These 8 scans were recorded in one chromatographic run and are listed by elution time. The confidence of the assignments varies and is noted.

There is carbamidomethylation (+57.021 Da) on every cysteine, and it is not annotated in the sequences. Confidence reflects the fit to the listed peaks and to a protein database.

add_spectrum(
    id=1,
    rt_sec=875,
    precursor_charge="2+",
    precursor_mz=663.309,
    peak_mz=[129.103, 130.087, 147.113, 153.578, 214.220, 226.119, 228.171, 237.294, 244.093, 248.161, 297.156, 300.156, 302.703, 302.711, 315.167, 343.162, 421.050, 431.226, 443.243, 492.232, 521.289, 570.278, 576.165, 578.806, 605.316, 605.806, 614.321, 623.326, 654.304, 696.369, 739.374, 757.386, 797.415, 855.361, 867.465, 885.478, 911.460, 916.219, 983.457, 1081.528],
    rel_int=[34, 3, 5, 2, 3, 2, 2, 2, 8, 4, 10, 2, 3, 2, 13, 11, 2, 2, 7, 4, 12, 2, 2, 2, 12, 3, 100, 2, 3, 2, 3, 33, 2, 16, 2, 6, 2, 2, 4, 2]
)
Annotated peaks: y1 +K (147.113), y2 +T (248.161), y7 (855.361), y8 +K (983.457), y8 2+ (492.232), y10 2+ +GV (570.278), b3 +ADG (244.093), b4 +V (343.162), b7 +KPQ (696.369), b8 +T (797.415), b9 +N (911.460), y1-H2O (129.103), y1-NH3 (130.087), y4-H3PO4 (431.226), y7-H3PO4 (757.386), y8-H3PO4 (885.478), y8-H3PO4 2+ (443.243), y10-H3PO4 2+ (521.289), y11-H3PO4 2+ (578.806), b11-H3PO4 (1081.528), a4 (315.167), parent-H3PO4 2+ (614.321), parent-H2O 2+ (654.304), internal PQ (226.119), internal VK (228.171)
Proposed peptide: ADGVKPQTNS[Phospho]TK
Probability correct: 95%
Formula: C51H89N16O23P
Bond coverage: 9 of 11
From protein: Calcium/calmodulin-dependent protein kinase type II subunit beta (CAMK2B, Q13554)
Precursor neutral mass: 1324.603 Da
Order taken from the database: A1-D2, P6-Q7

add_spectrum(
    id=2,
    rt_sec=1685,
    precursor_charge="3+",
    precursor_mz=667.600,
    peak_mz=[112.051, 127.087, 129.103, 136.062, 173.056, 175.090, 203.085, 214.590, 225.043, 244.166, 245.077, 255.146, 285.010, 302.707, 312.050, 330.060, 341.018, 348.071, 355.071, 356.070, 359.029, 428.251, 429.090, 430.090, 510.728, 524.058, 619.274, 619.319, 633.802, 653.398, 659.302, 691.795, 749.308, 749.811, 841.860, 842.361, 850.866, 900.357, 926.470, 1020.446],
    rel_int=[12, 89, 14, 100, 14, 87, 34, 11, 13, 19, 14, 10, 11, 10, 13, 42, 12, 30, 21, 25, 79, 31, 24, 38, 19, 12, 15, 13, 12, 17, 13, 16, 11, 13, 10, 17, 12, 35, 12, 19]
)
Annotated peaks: y2 +PK (244.166), y4 +PS (428.251), y6 +PK (653.398), y13 2+ (691.795), y14 2+ +D (749.308), b2 +AM (203.085), y1-H2O (129.103), y17-H3PO4 2+ (850.866), a2 (175.090), y14 2+ 13C (749.811)
Proposed peptide: AMGDEDSGDSDTS[Phospho]PKPSPK
Probability correct: 60%
Alternative assignments: AMGDEDSGDS[Phospho]DTSPKPSPK, probability 10%; AMGDEDS[Phospho]GDSDTSPKPSPK, probability 10%; AMGDEDSGDSDT[Phospho]SPKPSPK, probability 5%
From protein: Disks large-associated protein 1 (DLGAP1, O14490)
Precursor neutral mass: 1999.778 Da

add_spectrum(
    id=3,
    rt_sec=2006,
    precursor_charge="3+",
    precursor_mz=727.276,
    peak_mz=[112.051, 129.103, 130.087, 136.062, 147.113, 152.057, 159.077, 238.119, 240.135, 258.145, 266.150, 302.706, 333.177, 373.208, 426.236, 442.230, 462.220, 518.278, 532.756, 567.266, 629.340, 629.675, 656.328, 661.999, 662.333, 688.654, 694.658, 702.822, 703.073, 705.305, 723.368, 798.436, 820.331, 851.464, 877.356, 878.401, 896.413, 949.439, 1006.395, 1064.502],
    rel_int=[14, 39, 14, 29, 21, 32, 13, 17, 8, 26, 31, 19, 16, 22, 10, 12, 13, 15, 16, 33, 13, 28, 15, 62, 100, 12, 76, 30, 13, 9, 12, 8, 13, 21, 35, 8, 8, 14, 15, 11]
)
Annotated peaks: y1 +K (147.113), y3 +GE (333.177), y4 +E (462.220), y6 +DQ (705.305), y7 +D (820.331), y8 +G (877.356), y9 +E (1006.395), b2 +TG (159.077), b3 +V (258.145), y1-H2O (129.103), y1-NH3 (130.087), b3-H2O (240.135)
Proposed peptide: TGVTSTSDS[Phospho]EEEGDDQEGEK
Probability correct: 25%
Alternative assignments: TGVTSTS[Phospho]DSEEEGDDQEGEK, probability 25%; TGVTS[Phospho]TSDSEEEGDDQEGEK, probability 20%; TGVTST[Phospho]SDSEEEGDDQEGEK, probability 10%; something else, probability 20%
Precursor neutral mass: 2178.806 Da

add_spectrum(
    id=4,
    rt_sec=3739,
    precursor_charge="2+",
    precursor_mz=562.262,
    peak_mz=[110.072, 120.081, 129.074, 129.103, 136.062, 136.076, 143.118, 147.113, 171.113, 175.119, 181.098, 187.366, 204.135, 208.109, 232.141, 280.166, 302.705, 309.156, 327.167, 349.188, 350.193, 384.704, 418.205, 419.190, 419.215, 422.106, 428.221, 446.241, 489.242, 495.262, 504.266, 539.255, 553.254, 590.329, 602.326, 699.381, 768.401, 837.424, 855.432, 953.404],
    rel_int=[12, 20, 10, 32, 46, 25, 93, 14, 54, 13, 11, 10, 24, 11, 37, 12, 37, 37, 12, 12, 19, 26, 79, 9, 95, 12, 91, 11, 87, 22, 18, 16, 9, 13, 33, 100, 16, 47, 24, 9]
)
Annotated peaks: y1 +R (175.119), y2 +G (232.141), y4 +GE (418.205), y5 +A (489.242), y6 +L (602.326), y7 +P (699.381), y7 2+ (350.193), y9 +SS[Phospho] (953.404), b2 +GL (171.113), y8-H3PO4 (768.401), y8-H3PO4 2+ (384.704), y9-H3PO4 (855.432), y9-H3PO4 2+ (428.221), b4-H3PO4 (327.167), a2 (143.118), parent-H2O 2+ (553.254)
Proposed peptide: GLSS[Phospho]PLAGEGR
Probability correct: 99%
Formula: C43H75N14O19P
Bond coverage: 7 of 10
From protein: Solute carrier family 45 member 4 (SLC45A4, Q5BKX6)
Precursor neutral mass: 1122.509 Da
Order taken from the database: G1-L2, S3-S4, G8-E9

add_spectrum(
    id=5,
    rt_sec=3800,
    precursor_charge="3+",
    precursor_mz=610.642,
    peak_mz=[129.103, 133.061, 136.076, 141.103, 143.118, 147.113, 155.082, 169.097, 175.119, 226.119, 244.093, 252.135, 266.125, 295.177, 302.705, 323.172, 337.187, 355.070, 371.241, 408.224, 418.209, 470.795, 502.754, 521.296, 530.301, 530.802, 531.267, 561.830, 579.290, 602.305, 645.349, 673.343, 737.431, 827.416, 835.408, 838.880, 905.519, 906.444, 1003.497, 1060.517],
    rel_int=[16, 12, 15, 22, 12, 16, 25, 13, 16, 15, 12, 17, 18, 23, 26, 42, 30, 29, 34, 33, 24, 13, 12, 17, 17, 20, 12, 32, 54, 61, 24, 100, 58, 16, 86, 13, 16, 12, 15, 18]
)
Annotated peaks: y1 +R (175.119), y3 +PV (371.241), y7 (835.408), y7 2+ (418.209), y8 +A (906.444), y9 +P (1003.497), y10 +G (1060.517), y11 2+ +P (579.290), b3 +GHA (266.125), b6 +PPA (531.267), b7 +A (602.305), b8 +A (673.343), b10 +PG (827.416), y7-H3PO4 (737.431), y9-H3PO4 (905.519), y11-H3PO4 2+ (530.301), a8 (645.349), internal AP-CO (141.103), internal PG (155.082), internal AP (169.097), internal APG (226.119), internal PGP (252.135), internal APGP (323.172), internal APPA (337.187), internal PPAAA (408.224), y11-H3PO4 2+ 13C (530.802)
Proposed peptide: GHAPPAAAPGPAPLSS[Phospho]PVR
Probability correct: 80%
Alternative assignments: GHAPPAAAPGPAPLS[Phospho]SPVR, probability 20%
From protein: Transmembrane protein 163 (TMEM163, Q8TC26)
Precursor neutral mass: 1828.904 Da

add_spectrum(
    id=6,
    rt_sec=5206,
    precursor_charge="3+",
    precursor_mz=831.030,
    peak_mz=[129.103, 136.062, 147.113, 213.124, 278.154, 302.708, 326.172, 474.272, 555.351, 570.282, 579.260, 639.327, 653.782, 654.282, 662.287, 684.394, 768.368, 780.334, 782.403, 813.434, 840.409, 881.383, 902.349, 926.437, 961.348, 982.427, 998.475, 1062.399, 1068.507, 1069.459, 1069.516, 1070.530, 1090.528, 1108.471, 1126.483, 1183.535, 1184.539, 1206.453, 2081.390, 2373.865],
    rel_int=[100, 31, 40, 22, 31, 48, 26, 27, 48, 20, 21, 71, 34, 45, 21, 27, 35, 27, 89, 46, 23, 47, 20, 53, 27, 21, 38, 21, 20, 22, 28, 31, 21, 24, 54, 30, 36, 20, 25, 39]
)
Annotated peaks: y1 +K (147.113), y2 +M (278.154), y4 +DW (579.260), y6 +NS (780.334), y7 +T (881.383), y8 +T (982.427), y9 +S (1069.459), y10 +G (1126.483), b5 (555.351), b6 +E (684.394), b7 +E (813.434), b9 +EQ (1070.530), y1-H2O (129.103), y10-H2O (1108.471), y12-H3PO4 2+ (662.287), b4-NH3 2+ (213.124), b10-H3PO4 2+ (570.282)
Proposed peptide: KIAELEEEQS[Phospho]QGSTTNSDWMK
Probability correct: 99%
Formula: C100H160N27O43PS
Bond coverage: 12 of 20
From protein: Microtubule-associated protein 1B (MAP1B, P46821)
Precursor neutral mass: 2490.068 Da
Order taken from the database: K1-L5, E8-Q9, S10-Q11, N16-S17, D18-W19

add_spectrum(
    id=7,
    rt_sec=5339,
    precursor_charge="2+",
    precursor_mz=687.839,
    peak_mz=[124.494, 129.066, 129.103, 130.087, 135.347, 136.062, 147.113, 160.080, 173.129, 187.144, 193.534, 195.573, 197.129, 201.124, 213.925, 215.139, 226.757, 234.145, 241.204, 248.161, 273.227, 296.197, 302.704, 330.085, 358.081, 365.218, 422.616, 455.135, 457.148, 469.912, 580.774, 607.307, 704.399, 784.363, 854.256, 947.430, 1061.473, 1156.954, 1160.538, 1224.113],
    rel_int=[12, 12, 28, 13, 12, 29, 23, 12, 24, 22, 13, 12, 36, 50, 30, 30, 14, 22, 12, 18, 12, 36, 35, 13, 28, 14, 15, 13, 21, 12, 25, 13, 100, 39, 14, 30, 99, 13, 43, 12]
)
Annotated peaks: y1 +K (147.113), y2 +S (234.145), y6 (784.363), y7 +Y (947.430), y8 +N (1061.473), y9 +V (1160.538), y9 2+ (580.774), b2 +IT (215.139), y1-H2O (129.103), y1-NH3 (130.087), b2-H2O (197.129), b3-H2O (296.197), a2 (187.144), internal TV-CO (173.129), internal TV (201.124)
Proposed peptide: ITVNYPPY[Phospho]ISK
Probability correct: 50%
Alternative assignments: ITVNY[Phospho]PPYISK, probability 45%
From protein: Opioid-binding protein/cell adhesion molecule (OPCML, Q14982)
Precursor neutral mass: 1373.663 Da

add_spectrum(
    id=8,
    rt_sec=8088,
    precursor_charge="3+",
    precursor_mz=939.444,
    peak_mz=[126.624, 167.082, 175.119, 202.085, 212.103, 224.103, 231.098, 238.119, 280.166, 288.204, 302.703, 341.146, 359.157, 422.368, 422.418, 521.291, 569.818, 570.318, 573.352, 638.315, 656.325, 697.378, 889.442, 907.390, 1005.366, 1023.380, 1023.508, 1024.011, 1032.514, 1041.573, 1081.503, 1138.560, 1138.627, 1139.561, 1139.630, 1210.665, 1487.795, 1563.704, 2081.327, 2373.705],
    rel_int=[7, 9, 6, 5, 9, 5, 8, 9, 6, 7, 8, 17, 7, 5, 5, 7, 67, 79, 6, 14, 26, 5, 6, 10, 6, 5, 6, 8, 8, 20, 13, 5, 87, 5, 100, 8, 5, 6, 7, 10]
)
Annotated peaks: y1 +R (175.119), y2 +L (288.204), y4 +WV (573.352), y8 (1041.573), y8 2+ (521.291), y9 +P (1138.627), y9 2+ (569.818), y12 2+ +PSA (697.378), b4 (359.157), b7 +PSL (656.325), b3-H2O (212.103), b4-H2O (341.146), b7-H2O (638.315), internal TE (231.098), y9 2+ 13C (570.318), y9 13C (1139.630)
Proposed peptide: AGTEPSLPQGSSS[Phospho]SGPSAPPEEIWVLR
Probability correct: 20%
Alternative assignments: AGTEPSLPQGSSSS[Phospho]GPSAPPEEIWVLR, probability 20%; AGTEPSLPQGSS[Phospho]SSGPSAPPEEIWVLR, probability 20%; AGTEPSLPQGS[Phospho]SSSGPSAPPEEIWVLR, probability 20%; something else, probability 20%
From protein: Caskin-1 (CASKIN1, Q8WXD9)
Precursor neutral mass: 2815.310 Da

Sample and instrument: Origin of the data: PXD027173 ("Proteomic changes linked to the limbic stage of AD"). The sample was taken from Homo sapiens. Sample conditions: material: brain tissue, hippocampal formation; clinical group: Alzheimer's disease (Braak stage III-IV); extract: Fe(III)-IMAC phosphopeptide enrichment. The enzyme used for digestion was trypsin. Acquisition: HCD on Q Exactive HF.